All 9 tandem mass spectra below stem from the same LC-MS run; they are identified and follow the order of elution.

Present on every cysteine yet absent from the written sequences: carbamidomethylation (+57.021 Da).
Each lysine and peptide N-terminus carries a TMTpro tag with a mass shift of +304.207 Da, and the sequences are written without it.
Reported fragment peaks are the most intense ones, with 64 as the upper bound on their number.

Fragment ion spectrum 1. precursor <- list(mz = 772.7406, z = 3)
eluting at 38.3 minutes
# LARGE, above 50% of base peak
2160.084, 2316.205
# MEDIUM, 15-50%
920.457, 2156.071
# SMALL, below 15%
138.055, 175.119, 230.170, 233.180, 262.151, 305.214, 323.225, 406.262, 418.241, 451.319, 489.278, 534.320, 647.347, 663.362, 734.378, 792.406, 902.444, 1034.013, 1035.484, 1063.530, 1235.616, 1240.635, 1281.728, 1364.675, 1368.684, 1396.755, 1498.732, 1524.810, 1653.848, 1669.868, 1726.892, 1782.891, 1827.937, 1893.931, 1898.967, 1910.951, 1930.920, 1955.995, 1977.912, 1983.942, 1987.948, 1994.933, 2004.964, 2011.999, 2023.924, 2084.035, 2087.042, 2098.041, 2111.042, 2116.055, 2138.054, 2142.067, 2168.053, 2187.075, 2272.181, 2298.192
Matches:
1. TQEEGKDWSGTAGVSR [99%]
Marked peaks: {"y1": 175.119, "y2": 262.151, "y4": 418.241, "y5": 489.278, "y7": 647.347, "y8": 734.378, "y9": 920.457, "y10": 1035.484, "y12": 1524.810, "y13": 1653.848, "y14": 1782.891, "y15": 1910.951, "b1": 406.262, "b2": 534.320, "b3": 663.362, "b4": 792.406, "b6": 1281.728, "b7": 1396.755, "b9": 1669.868, "b10": 1726.892, "b11": 1827.937, "b12": 1898.967, "b13": 1955.995, "y9-H2O": 902.444, "y15-NH3": 1893.931, "precursor": 2316.205, "cleaved tag": 305.214}

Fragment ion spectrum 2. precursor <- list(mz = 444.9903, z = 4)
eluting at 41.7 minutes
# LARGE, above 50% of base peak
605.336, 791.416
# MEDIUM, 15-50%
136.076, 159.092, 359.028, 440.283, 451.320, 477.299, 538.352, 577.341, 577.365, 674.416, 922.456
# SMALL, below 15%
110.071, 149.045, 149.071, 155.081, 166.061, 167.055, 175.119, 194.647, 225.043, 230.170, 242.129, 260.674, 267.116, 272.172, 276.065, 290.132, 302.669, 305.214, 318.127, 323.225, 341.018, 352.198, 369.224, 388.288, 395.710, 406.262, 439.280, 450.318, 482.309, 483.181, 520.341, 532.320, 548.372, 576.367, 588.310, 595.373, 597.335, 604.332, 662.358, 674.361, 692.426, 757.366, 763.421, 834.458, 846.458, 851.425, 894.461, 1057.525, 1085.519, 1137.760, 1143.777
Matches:
1. YHWMYPGSK [99%]
Marked peaks: {"y1": 451.320, "y2": 538.352, "y3": 595.373, "y4": 692.426, "b2": 605.336, "b3": 791.416, "b4": 922.456, "b5": 1085.519, "y2-H2O": 520.341, "y2-H2O++": 260.674, "y3-H2O": 577.365, "y4-H2O": 674.416, "a1": 440.283, "a2": 577.341, "a3": 763.421, "a4": 894.461, "a5": 1057.525, "int PG": 155.081, "int WM-CO": 290.132, "int WM": 318.127, "immonium H": 110.071, "immonium Y": 136.076, "immonium W": 159.092, "cleaved tag": 305.214}

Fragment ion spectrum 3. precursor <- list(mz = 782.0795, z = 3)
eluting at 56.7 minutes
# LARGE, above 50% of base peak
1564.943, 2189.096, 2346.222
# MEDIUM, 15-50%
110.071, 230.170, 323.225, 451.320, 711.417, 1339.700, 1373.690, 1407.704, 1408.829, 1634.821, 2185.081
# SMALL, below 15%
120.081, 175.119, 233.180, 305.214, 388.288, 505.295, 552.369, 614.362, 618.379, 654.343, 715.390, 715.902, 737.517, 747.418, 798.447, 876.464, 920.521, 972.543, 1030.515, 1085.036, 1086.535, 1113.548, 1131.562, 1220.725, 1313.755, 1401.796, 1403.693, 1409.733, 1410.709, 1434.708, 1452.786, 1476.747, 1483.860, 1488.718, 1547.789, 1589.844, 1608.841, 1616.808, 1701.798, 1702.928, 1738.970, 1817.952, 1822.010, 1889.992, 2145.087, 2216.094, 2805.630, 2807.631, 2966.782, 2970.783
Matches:
1. LARPDDLETCASPPTLAGR [90%]
Marked peaks: {"y1": 175.119, "y6": 614.362, "y7": 711.417, "y8": 798.447, "b3++": 323.225, "b6": 972.543, "cleaved tag": 305.214}

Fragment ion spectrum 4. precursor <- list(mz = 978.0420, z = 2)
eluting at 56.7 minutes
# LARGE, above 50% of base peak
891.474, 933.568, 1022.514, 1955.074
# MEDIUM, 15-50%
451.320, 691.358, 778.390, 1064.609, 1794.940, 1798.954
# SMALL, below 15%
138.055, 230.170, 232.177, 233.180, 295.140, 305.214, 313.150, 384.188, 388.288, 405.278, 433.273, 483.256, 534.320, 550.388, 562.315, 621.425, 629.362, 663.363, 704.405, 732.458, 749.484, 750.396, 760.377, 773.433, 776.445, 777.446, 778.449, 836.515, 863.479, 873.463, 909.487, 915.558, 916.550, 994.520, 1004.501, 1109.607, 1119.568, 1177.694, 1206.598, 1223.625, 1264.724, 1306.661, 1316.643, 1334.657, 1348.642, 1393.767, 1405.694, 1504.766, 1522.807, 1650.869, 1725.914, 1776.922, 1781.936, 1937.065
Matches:
1. QEESLMPSQAVK [99%]
Marked peaks: {"y1": 451.320, "y2": 550.388, "y3": 621.425, "y4": 749.484, "y5": 836.515, "y6": 933.568, "y7": 1064.609, "y8": 1177.694, "y9": 1264.724, "y10": 1393.767, "y11": 1522.807, "b1": 433.273, "b2": 562.315, "b3": 691.358, "b4": 778.390, "b5": 891.474, "b6": 1022.514, "b7": 1119.568, "b8": 1206.598, "b9": 1334.657, "b10": 1405.694, "b11": 1504.766, "y4-NH3": 732.458, "y6-H2O": 915.558, "y6-NH3": 916.550, "b4-H2O": 760.377, "b5-H2O": 873.463, "b6-H2O": 1004.501, "b9-H2O": 1316.643, "a1": 405.278, "a2": 534.320, "a3": 663.363, "a4": 750.396, "a5": 863.479, "a6": 994.520, "a9": 1306.661, "precursor": 1955.074, "int PSQ-H2O": 295.140, "int PSQ": 313.150, "int PSQA": 384.188, "int PSQAV": 483.256, "cleaved tag": 305.214}

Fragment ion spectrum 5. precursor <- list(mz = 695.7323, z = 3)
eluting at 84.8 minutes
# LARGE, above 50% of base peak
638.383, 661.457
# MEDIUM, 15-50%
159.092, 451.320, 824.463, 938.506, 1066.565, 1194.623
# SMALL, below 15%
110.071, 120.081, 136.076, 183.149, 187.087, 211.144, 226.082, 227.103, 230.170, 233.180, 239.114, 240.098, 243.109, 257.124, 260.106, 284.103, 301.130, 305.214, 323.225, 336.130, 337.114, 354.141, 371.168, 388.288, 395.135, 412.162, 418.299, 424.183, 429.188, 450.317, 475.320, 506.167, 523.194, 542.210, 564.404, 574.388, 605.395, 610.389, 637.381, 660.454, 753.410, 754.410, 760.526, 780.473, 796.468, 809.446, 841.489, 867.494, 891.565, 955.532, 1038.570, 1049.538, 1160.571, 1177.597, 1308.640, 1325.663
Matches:
1. LGYWNQQMVPIK [99%]
Marked peaks: {"y1": 451.320, "y2": 564.404, "y3": 661.457, "y4": 760.526, "y5": 891.565, "b1": 418.299, "b2": 475.320, "b3": 638.383, "b4": 824.463, "b5": 938.506, "b6": 1066.565, "b7": 1194.623, "b8": 1325.663, "b6-NH3": 1049.538, "b7-NH3": 1177.597, "b8-NH3": 1308.640, "a3": 610.389, "a4": 796.468, "a6": 1038.570, "int PI-CO": 183.149, "int PI": 211.144, "int NQ": 243.109, "int QQ": 257.124, "int QM": 260.106, "int WN": 301.130, "int NQQ": 371.168, "int WNQ": 429.188, "immonium Y": 136.076, "immonium W": 159.092, "cleaved tag": 305.214}

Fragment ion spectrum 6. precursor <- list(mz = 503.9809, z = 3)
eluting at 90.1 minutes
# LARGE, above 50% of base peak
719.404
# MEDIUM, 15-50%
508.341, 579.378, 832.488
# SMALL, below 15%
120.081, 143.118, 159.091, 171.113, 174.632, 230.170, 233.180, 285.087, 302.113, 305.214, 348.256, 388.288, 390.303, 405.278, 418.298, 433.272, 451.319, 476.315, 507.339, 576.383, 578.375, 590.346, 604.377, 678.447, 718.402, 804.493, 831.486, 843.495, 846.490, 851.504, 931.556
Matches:
1. LWDLVAGK [99%]
Marked peaks: {"y1": 451.319, "y2": 508.341, "y3": 579.378, "y4": 678.447, "b1": 418.298, "b2": 604.377, "b3": 719.404, "b4": 832.488, "b5": 931.556, "a1": 390.303, "a2": 576.383, "a4": 804.493, "int VA-CO": 143.118, "int VA": 171.113, "int WD": 302.113, "immonium W": 159.091, "cleaved tag": 305.214}

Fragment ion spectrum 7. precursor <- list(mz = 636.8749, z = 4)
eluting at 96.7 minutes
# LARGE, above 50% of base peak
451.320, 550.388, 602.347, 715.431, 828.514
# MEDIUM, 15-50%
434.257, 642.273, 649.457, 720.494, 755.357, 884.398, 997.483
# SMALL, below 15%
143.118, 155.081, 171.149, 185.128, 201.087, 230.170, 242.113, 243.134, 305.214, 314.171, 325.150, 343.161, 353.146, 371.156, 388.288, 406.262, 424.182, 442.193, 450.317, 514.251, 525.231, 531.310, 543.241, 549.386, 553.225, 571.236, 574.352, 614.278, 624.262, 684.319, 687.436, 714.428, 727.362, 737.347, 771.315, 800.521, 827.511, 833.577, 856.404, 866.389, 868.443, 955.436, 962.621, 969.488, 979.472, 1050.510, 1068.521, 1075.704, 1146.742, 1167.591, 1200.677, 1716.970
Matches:
1. EPALLPGSEAEAIELAVVK [99%]
Marked peaks: {"y1": 451.320, "y2": 550.388, "y3": 649.457, "y4": 720.494, "y5": 833.577, "y6": 962.621, "y7": 1075.704, "y8": 1146.742, "y14": 1716.970, "b1": 434.257, "b2": 531.310, "b3": 602.347, "b4": 715.431, "b5": 828.514, "a1": 406.262, "a3": 574.352, "a4": 687.436, "a5": 800.521, "int PG": 155.081, "int AL": 185.128, "int EA": 201.087, "int PGS": 242.113, "int IE": 243.134, "int EAI": 314.171, "int PGSE": 371.156, "int PGSEA": 442.193, "int PGSEAE": 571.236, "cleaved tag": 305.214}

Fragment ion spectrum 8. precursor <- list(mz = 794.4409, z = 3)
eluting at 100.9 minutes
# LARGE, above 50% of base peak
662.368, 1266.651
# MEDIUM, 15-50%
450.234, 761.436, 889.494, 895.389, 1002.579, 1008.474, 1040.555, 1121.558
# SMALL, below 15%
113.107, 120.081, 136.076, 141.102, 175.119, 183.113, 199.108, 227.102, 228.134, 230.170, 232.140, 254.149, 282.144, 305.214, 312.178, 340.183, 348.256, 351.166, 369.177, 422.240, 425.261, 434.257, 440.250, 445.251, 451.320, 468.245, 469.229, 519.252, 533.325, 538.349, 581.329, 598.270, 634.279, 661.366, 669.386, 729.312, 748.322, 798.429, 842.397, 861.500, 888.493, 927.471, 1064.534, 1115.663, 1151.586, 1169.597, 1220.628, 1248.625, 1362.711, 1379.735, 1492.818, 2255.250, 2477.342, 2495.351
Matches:
1. EVEVQLLPELEEMILHR [99%]
Marked peaks: {"y1": 175.119, "y2": 312.178, "y3": 425.261, "y4": 538.349, "y5": 669.386, "y6": 798.429, "y7": 927.471, "y8": 1040.555, "y9": 1169.597, "y10": 1266.651, "y11": 1379.735, "y12": 1492.818, "b1": 434.257, "b2": 533.325, "b3": 662.368, "b4": 761.436, "b5": 889.494, "b6": 1002.579, "b7": 1115.663, "y9-H2O": 1151.586, "y11-NH3": 1362.711, "a5": 861.500, "int PE-CO": 199.108, "int PE": 227.102, "int VQ": 228.134, "int PELE": 469.229, "int PELEE": 598.270, "int PELEEM": 729.312, "cleaved tag": 305.214}

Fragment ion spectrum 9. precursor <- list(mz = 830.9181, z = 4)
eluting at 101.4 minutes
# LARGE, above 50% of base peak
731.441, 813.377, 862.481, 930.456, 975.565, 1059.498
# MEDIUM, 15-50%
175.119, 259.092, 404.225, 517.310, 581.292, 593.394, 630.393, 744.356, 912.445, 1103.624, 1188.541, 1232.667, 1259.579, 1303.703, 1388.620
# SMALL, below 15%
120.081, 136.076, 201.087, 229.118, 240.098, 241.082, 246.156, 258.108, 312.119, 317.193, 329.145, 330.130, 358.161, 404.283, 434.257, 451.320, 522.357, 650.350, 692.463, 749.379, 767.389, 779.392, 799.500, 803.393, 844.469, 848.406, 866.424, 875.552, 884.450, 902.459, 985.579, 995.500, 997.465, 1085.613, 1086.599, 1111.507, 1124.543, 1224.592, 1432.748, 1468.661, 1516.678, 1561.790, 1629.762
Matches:
1. VMDESMNLEDIPDSVSTFANEVAAK [90%]
Marked peaks: {"y1": 451.320, "y2": 522.357, "y3": 593.394, "y4": 692.463, "b1": 404.283, "b3": 650.350, "b4": 779.392, "b5": 866.424, "b6": 997.465, "b7": 1111.507, "b8": 1224.592, "b10": 1468.661, "b2-H2O": 517.310, "b5-H2O": 848.406, "immonium F": 120.081}

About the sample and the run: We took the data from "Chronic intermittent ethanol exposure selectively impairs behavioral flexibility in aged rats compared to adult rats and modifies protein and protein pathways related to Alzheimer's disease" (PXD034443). This one is from Rattus norvegicus. The sample: material: hippocampus; time: young adult (8 weeks old at start); tmt mix: ethanol gavage and water gavage rats; fraction: 21. Proteolytic enzyme: trypsin. The instrument was Q Exactive HF.